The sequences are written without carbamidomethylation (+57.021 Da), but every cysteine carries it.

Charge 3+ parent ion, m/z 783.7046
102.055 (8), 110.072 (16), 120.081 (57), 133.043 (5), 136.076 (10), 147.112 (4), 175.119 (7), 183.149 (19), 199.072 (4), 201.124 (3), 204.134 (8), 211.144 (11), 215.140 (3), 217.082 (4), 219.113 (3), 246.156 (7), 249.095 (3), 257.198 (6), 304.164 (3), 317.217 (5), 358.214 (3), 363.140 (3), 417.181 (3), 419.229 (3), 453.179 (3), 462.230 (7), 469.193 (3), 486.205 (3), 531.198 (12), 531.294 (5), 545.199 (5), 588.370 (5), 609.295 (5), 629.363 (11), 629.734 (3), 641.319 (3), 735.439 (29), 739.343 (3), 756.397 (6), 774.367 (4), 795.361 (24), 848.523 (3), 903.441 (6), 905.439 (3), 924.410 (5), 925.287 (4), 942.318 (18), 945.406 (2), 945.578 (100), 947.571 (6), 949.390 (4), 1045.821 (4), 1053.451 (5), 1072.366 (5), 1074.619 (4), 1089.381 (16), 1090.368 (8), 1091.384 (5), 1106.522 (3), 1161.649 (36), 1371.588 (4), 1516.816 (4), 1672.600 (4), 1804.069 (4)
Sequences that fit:
- QHDPCCSGFVSEPIFTAVLGK (confidence 99%)
Theoretical neutral mass: 2348.0929 Da
Precursor mass error: -0.4 ppm
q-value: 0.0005
Source protein: GH12158p (anon-WO0140519.42, Q9VFT7)
Peak assignments:
ion	m/z
E immonium	102.055
H immonium	110.072
F immonium	120.081
C(cam) immonium	133.043
y1+	147.112
internal-PI-CO	183.149
internal-SE-H2O	199.072
y2+	204.134
internal-PI	211.144
internal-SE	217.082
b2-NH3+	249.095
internal-GFV	304.164
y3+	317.217
internal-PIF	358.214
b3-H2O+	363.140
internal-FTAV	419.229
b9++	545.199
y6+	588.370
internal-PIFTAV	629.363
b11-NH3++	629.734
y7+	735.439
y8+	848.523
b8-NH3+	925.287
b8+	942.318
y9+	945.578
b9-NH3+	1072.366
y10+	1074.619
b9+	1089.381
y11+	1161.649
Likely interfering peptide: AFVHWYVGEGM(ox)EEGEFSEAR, charge 3, m/z 782.68; its peaks: y1+ 175.119, b2+ 219.113, y2+ 246.156, y4+ 462.230, y5+ 609.295, b5+ 641.319, y7+ 795.361, y8+ 924.410, y9+ 1053.451

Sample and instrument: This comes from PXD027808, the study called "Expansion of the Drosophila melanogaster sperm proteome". Sample: Drosophila melanogaster. Sample details: strain: w1118; material: sperm from seminal vesicles; time: 7 days old; medium: cornmeal medium. Digestion of the proteins employed trypsin. Measurements were performed with Q Exactive as the instrument.